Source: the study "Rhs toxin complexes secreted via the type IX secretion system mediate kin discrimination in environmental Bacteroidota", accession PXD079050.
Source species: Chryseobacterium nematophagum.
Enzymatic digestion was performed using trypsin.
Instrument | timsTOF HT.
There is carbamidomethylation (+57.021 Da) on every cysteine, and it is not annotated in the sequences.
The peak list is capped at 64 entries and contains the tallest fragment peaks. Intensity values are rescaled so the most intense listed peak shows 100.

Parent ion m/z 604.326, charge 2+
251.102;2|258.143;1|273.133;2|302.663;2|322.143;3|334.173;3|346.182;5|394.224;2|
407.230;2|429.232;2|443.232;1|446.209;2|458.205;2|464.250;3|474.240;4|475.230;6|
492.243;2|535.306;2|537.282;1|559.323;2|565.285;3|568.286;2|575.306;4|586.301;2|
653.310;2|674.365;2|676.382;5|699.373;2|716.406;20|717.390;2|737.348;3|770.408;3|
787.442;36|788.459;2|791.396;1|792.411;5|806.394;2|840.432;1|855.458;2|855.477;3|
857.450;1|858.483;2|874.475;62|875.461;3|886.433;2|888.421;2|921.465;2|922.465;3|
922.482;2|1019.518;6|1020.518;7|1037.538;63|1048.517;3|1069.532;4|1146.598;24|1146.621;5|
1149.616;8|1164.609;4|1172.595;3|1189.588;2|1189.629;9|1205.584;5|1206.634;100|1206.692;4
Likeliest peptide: GIYSALKEGNR, probability 99%
Mods: none; Calculated mass: 1206.6357 Da; Bonds covered: 6 of 10; Protein match: Uncharacterized protein (D1632_04400, A0A3M7LFU8); Location: 432-442; Species: Chryseobacterium nematophagum; Measured neutral mass: 1206.637 Da
Annotated peaks: int. YS = 251.102, int. KE = 258.143, int. YSA = 322.143, b3 = 334.173, y3 = 346.182, y7++ = 394.224, y8-NH3++ = 429.232, y4-NH3 = 458.205, a5 = 464.250, b5-H2O = 474.240, y4 = 475.230, b5 = 492.243, y5-NH3 = 586.301, y6-NH3 = 699.373, y6 = 716.406, y7-NH3 = 770.408, y7 = 787.442, y8-NH3 = 857.450, y8 = 874.475, y9-H2O = 1019.518, y9-NH3 = 1020.518, y9 = 1037.538